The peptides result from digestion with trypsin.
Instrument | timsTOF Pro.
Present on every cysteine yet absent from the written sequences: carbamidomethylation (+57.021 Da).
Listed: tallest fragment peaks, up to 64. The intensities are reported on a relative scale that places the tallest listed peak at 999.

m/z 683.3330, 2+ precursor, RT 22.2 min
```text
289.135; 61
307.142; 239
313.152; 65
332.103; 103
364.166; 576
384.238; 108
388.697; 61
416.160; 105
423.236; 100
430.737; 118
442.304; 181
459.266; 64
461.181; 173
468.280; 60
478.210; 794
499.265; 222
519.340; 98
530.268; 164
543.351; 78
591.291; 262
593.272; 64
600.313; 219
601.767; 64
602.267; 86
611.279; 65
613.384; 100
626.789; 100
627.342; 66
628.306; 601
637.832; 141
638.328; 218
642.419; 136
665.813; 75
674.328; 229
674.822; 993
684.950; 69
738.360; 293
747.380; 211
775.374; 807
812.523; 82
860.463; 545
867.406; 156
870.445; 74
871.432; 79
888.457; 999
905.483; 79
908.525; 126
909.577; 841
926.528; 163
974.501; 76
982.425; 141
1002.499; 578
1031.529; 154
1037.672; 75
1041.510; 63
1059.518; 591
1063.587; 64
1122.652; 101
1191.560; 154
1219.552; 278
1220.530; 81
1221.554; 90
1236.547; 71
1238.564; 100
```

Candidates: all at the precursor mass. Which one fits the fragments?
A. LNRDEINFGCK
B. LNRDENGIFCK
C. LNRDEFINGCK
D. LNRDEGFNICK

C - LNRDEFINGCK.

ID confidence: secure
Peak identities:
- y2-H2O+, 289.135
- y2+, 307.142
- internal-NGC, 332.103
- y3+, 364.166
- b3+, 384.238
- y4-NH3+, 461.181
- y4+, 478.210
- b4+, 499.265
- b9++, 530.268
- y5+, 591.291
- a5+, 600.313
- b10-NH3++, 601.767
- b10-NH3++ iso1, 602.267
- b5-NH3+, 611.279
- y10++, 626.789
- b5+, 628.306
- prec-H2O++, 674.328
- prec-NH3++, 674.822
- y6+, 738.360
- a6+, 747.380
- b6+, 775.374
- a7+, 860.463
- y7+, 867.406
- b7-H2O+, 870.445
- b7-NH3+, 871.432
- b7+, 888.457
- a8+, 974.501
- y8+, 982.425
- b8+, 1002.499
- a9+, 1031.529
- b9-H2O+, 1041.510
- b9+, 1059.518
- a10+, 1191.560
- b10+, 1219.552